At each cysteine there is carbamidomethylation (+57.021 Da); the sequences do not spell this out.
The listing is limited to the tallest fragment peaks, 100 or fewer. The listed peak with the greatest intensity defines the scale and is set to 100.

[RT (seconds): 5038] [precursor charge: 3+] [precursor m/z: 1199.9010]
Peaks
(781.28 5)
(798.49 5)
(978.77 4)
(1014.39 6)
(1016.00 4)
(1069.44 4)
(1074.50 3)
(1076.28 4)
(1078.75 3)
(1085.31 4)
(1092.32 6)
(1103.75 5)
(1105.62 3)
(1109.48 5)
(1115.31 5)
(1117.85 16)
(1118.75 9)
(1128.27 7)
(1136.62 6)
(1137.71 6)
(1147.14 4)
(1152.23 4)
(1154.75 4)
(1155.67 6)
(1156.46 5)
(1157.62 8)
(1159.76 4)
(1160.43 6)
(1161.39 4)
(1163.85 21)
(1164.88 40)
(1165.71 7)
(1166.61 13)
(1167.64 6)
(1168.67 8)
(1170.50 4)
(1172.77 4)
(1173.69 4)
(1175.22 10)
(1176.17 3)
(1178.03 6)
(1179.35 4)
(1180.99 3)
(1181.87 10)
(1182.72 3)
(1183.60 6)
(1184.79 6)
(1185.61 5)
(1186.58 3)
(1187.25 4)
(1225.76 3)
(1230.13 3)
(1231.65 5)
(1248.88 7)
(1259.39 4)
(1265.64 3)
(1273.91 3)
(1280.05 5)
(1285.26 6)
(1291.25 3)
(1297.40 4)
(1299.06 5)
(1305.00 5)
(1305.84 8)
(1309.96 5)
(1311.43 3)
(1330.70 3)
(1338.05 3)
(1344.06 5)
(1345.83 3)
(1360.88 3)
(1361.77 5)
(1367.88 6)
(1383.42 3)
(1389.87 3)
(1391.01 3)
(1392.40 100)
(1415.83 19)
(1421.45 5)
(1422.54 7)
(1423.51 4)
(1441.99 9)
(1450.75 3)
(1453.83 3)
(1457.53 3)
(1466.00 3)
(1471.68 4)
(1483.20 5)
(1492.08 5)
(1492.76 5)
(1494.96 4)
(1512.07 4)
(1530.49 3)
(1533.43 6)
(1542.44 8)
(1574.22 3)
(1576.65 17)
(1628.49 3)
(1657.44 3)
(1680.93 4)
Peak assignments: 1471.68: b_14 | 1330.70: y_11
Proposed sequence: DGMFSESSFNSPQGVAIADN[+0.9840]VIYVADTENHLIR
Conf.: 50%
Also possible: DGMFSESSFNSPQGVAIADNVIYVADTEN[+0.9840]HLIR (10%); DGMFSESSFN[+0.9840]SPQGVAIADNVIYVADTENHLIR (10%); DGMFSESSFNSPQ[+0.9840]GVAIADNVIYVADTENHLIR (5%)
The doubt is over which residue is modified.

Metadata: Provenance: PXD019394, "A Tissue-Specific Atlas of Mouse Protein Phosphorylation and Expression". Origin (species): Mus musculus. Sample conditions: run type: fraction series; material: brain; extract: whole proteome, in-gel tryptic digest; fraction: 6. Proteins were digested with trypsin. The mass spectrometer used was LTQ Orbitrap, with CID as the fragmentation method. Expect fragment mass errors of up to 0.5 m/z.